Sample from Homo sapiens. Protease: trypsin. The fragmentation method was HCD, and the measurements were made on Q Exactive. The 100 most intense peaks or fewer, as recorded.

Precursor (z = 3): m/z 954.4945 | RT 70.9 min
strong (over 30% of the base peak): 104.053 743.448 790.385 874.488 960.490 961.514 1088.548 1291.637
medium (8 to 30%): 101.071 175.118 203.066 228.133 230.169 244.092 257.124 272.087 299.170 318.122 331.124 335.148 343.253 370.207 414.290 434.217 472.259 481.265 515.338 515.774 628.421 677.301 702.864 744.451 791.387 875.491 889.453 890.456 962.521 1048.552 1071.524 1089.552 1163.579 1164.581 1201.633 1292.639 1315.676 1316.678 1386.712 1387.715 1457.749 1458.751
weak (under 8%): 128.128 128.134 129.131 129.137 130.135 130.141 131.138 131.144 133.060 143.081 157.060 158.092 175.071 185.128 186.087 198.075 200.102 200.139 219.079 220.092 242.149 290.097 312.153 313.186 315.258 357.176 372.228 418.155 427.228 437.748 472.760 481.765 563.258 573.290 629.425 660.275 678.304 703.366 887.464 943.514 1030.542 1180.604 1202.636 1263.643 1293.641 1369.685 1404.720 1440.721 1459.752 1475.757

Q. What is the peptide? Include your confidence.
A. (+229.16)-IATLDMSSDQIAANLQAVINEVC(+57.02)R [very strong, 99%]

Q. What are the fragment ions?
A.
  175.118 y1
  335.148 y2
  434.217 y3
  563.258 y4
  677.301 y5
  790.385 y6
  889.453 y7
  960.490 y8
  1088.548 y9
  1201.633 y10
  1315.676 y11
  1386.712 y12
  1457.749 y13
  343.253 b1
  414.290 b2
  515.338 b3
  628.421 b4
  743.448 b5
  874.488 b6
  961.514 b7
  1048.552 b8
  1163.579 b9
  1291.637 b10
  1404.720 b11
  1475.757 b12
  158.092 y1-NH3
  318.122 y2-NH3
  660.275 y5-NH3
  1071.524 y9-NH3
  1369.685 y12-NH3
  1440.721 y13-NH3
  943.514 b7-H2O
  1030.542 b8-H2O
  315.258 a1
  1263.643 a10
  143.081 internal-AA
  157.060 internal-SS-H2O
  175.071 internal-SS
  185.128 internal-IA
  186.087 internal-AN
  200.102 internal-QA
  200.139 internal-NL-CO
  203.066 internal-SD
  219.079 internal-MS
  228.133 internal-NL
  242.149 internal-QI
  244.092 internal-DQ
  257.124 internal-AAN
  272.087 internal-SSD-H2O
  290.097 internal-SSD
  299.170 internal-ANL
  313.186 internal-QIA
  331.124 internal-SDQ
  357.176 internal-DQI
  370.207 internal-IAAN
  418.155 internal-SSDQ
  427.228 internal-ANLQ
  101.071 imm(Q)
  104.053 imm(M)
  230.169 tag ion
  128.128 tag reporter
  128.134 tag reporter
  129.131 tag reporter
  129.137 tag reporter
  130.135 tag reporter
  130.141 tag reporter
  131.138 tag reporter
  131.144 tag reporter
  629.425 b4 iso1
  678.304 y5 iso1
  744.451 b5 iso1
  791.387 y6 iso1
  875.491 b6 iso1
  890.456 y7 iso1
  962.521 b7 iso1
  1089.552 y9 iso1
  1164.581 b9 iso1
  1202.636 y10 iso1
  1292.639 b10 iso1
  1293.641 b10 iso2
  1316.678 y11 iso1
  1387.715 y12 iso1
  1458.751 y13 iso1
  1459.752 y13 iso2

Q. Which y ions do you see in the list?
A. y1, y2, y3, y4, y5, y6, y7, y8, y9, y10, y11, y12 and y13.

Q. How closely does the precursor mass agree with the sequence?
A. Since the calculated m/z is 954.4948, the error works out to -0.3 ppm.

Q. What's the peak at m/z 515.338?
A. The peak at m/z 515.338 comes from b3, that is, the first 3 residues (IAT), charge 1+.